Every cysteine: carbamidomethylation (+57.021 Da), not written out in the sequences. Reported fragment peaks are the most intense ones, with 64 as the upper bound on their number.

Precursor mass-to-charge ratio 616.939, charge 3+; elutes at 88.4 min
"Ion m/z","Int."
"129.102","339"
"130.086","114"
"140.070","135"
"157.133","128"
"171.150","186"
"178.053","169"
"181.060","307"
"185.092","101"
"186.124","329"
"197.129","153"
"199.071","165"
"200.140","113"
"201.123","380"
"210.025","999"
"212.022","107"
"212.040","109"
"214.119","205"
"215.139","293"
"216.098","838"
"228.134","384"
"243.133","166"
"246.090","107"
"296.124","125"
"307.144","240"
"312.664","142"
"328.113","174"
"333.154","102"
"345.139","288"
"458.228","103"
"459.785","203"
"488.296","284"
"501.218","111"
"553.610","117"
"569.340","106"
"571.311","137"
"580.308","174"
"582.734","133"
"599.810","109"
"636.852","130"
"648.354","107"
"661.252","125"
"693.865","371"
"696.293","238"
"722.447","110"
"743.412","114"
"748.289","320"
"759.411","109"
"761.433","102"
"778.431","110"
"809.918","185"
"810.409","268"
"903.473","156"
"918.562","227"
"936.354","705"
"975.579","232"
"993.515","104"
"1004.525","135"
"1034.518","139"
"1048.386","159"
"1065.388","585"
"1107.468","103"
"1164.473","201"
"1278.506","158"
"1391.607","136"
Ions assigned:
129.10 y1-H2O+
130.09 y1-NH3+
199.07 b2-NH3+
216.10 b2+
307.14 y2+
328.11 b3-NH3+
345.14 b3+
458.23 b4+
501.22 y4+
571.31 b5+
582.73 y10++
661.25 y5+
696.29 y12++
748.29 y6+
936.35 y8+
1065.39 y9+
1164.47 y10+
1278.51 y11+
1391.61 y12+
Candidate sequences: {"SQEILNVEGMSCGHCK": "almost certain, 99%"}
Modified residues: only the fixed ones
Cleavages seen: 11 of 15
Protein's organism: Staphylococcus aureus

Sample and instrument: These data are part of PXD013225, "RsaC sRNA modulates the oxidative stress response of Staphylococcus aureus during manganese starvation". The sample was taken from Staphylococcus aureus. The sample: material: cytoplasmic proteins; method: label-free nanoLC-MS/MS. Digestion protease: trypsin.